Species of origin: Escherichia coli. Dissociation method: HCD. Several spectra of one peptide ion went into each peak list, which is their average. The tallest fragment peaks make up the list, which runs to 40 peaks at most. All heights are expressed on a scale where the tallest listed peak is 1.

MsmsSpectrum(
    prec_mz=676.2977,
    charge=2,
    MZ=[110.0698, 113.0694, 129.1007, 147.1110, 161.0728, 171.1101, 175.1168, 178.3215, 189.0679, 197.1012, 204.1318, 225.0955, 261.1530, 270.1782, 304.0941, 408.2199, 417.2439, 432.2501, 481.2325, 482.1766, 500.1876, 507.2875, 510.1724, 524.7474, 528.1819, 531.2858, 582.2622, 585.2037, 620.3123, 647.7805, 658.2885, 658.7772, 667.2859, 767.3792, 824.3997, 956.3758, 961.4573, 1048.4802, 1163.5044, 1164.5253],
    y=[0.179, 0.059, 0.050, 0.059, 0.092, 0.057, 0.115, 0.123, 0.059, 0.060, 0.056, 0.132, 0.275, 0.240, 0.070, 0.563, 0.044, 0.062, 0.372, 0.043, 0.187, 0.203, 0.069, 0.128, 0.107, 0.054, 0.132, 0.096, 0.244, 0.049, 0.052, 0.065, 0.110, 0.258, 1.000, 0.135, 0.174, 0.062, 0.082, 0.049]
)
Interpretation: GMDSHGFGMASVR
P(correct): 99%
Modified residues: none; Elemental formula: C55H86N18O18S2; Monoisotopic mass: 1350.5809 Da; Backbone bonds with an ion: 9 of 12; Residues the ladder does not order: G8-M9, A10-V12
What each peak is: imm. H (110.0698); a2 (161.0728); y1 (175.1168); b2 (189.0679); int. SH-CO (197.1012); int. SH (225.0955); b3 (304.0941); y4 (432.2501); y9++ (481.2325); a5 (500.1876); b5-H2O (510.1724); y10++ (524.7474); b5 (528.1819); y11++ (582.2622); b6 (585.2037); y6 (620.3123); y12++ (647.7805); precursor-H2O++ (667.2859); y7 (767.3792); y8 (824.3997); y9 (961.4573); y10 (1048.4802); y11 (1163.5044); y11 isotope (1164.5253)